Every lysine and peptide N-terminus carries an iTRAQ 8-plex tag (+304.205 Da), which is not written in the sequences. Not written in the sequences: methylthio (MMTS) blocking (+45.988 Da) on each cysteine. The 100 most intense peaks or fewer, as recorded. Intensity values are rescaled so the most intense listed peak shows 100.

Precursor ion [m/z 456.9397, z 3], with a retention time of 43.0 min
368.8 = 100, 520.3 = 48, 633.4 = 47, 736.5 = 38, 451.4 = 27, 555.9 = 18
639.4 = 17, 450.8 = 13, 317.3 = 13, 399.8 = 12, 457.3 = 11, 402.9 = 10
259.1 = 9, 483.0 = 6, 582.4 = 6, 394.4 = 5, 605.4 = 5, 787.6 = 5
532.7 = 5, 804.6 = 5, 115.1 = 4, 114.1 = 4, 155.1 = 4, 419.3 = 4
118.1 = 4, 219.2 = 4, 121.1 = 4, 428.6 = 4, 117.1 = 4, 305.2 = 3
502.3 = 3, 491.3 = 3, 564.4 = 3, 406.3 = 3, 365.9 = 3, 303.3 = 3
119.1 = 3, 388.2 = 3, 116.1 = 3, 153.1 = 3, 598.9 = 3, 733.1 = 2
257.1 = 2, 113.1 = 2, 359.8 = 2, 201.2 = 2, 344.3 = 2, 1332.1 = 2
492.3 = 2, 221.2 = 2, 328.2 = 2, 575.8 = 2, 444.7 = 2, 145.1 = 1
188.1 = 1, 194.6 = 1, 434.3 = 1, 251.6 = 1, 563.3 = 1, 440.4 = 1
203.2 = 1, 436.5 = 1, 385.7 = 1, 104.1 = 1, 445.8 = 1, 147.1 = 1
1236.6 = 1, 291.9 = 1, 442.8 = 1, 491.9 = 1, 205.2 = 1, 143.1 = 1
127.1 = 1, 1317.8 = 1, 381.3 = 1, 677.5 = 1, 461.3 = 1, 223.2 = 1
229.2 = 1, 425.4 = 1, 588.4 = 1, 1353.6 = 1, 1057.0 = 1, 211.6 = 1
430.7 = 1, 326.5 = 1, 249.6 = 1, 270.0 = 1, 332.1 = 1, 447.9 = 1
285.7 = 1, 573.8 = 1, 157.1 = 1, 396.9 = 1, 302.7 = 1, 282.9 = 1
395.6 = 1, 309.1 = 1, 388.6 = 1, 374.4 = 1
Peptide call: TNIPGMK (firm)
Modifications: only the fixed ones; Molecular formula: C46[13C]14H105N15[15N]2O16S; Precursor error: -6.1 ppm; Backbone bonds with an ion: 6 of 6; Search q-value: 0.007; Observed mass: 1367.797 Da; Residues whose order the peaks leave open: none
Peak labels:
451.4	y1
582.4	y2
639.4	y3
736.5	y4
368.8	y4²⁺
406.3	b1
520.3	b2
633.4	b3
317.3	b3²⁺
365.9	b4²⁺
787.6	b5
394.4	b5²⁺
564.4	y2-H2O
502.3	b2-H2O
450.8	b6-H2O²⁺
605.4	a3

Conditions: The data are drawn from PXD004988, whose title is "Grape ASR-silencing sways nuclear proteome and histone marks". The sample material stems from Vitis vinifera. Experimental condition: strain: 41B embryogenic cell line; material: nuclei of embryogenic suspension cells; medium: half-strength MS medium with glycerol, maltose and naphthoxyacetic acid; extract: NaCl fraction (nucleosolic proteins); itraq mix: wild type (4 channels) and VvMSA-RNAi (4 channels). Digestion: trypsin. What were the spectra measured on? LTQ Orbitrap Velos. Fragment masses are of low resolution, good to about 0.5 m/z.